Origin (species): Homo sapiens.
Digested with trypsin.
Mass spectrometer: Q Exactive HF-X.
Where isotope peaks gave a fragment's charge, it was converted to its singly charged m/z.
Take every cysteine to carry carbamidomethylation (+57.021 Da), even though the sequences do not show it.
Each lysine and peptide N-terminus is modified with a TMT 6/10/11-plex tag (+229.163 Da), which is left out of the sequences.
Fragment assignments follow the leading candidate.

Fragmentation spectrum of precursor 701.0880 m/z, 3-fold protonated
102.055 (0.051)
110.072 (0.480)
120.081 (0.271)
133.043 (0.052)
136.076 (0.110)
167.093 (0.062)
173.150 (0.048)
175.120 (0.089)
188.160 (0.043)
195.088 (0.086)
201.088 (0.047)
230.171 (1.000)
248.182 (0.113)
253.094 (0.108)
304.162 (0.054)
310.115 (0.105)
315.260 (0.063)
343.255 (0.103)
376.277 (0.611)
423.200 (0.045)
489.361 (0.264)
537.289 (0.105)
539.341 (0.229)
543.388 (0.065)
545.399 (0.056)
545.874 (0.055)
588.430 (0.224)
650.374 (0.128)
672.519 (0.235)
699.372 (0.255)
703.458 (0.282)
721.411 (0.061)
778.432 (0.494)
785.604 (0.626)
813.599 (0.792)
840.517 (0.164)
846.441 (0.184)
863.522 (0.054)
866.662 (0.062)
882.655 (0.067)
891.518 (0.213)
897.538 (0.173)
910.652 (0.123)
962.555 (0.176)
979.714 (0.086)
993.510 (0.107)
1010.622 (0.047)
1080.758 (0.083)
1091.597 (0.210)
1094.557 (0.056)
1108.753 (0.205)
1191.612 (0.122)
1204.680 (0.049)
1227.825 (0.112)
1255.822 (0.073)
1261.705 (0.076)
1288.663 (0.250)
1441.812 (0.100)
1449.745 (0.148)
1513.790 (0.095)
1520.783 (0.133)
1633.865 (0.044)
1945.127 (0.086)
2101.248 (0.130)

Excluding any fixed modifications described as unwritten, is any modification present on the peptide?
Negative.

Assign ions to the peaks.
376.277 [y1+] | 539.341 [y2+] | 699.372 [y3+] | 846.441 [y4+] | 993.510 [y5+] | 1094.557 [y6+] | 1191.612 [y7+] | 1288.663 [y8+] | 343.255 [b1+] | 813.599 [b3+] | 910.652 [b4+] | 1108.753 [b6+] | 1255.822 [b7+] | 545.874 [b6-H2O++] | 315.260 [a1+] | 672.519 [a2+] | 785.604 [a3+] | 882.655 [a4+] | 1080.758 [a6+] | 1227.825 [a7+] | 2101.248 [precursor+] | 120.081 [F immonium] | 133.043 [C(cam) immonium] | 136.076 [Y immonium] | 230.171 [tag ion]

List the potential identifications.
LKLPPTFFCYK [0.99]